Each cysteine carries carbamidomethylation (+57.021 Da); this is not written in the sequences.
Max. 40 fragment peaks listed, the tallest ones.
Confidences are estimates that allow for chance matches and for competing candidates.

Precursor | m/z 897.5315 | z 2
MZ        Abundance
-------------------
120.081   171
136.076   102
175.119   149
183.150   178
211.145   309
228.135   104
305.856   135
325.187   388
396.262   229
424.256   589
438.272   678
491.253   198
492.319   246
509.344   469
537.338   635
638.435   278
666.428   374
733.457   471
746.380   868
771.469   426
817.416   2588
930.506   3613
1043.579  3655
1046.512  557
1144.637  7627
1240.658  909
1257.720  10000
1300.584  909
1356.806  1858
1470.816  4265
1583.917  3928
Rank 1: LPINVLTLLANVATEGR (confidence 0.99)
Modifications: none | Calculated mass: 1793.0411 Da | Precursor mass error: +4.1 ppm | Measured neutral mass: 1793.048 Da
Marked peaks:
- y1, 175.119
- y7, 746.380
- y8, 817.416
- y9, 930.506
- y10, 1043.579
- y11, 1144.637
- y12, 1257.720
- y13, 1356.806
- y14, 1470.816
- y15, 1583.917
- b2, 211.145
- b4, 438.272
- b5, 537.338
- b7-H2O, 733.457
- a2, 183.150
- a5, 509.344
- internal IN, 228.135
- internal PIN, 325.187
- internal PINV, 424.256

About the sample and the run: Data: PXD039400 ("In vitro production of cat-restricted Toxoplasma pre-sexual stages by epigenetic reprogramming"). The study covers Homo sapiens and Toxoplasma gondii RH. Experimental condition: strain: RH AP2XII-1 mAID / AP2XI-2 mAID; material: infected human foreskin fibroblast cells; genotype: AP2XII-1 and AP2XI-2 conditional double knockdown (auxin-inducible degron); treatment: indole-3-acetic acid (AP2 depletion); time: 48 h; medium: DMEM with 10% fetal bovine serum. Proteins were subjected to digestion with trypsin. The measurements were made on Q Exactive HF.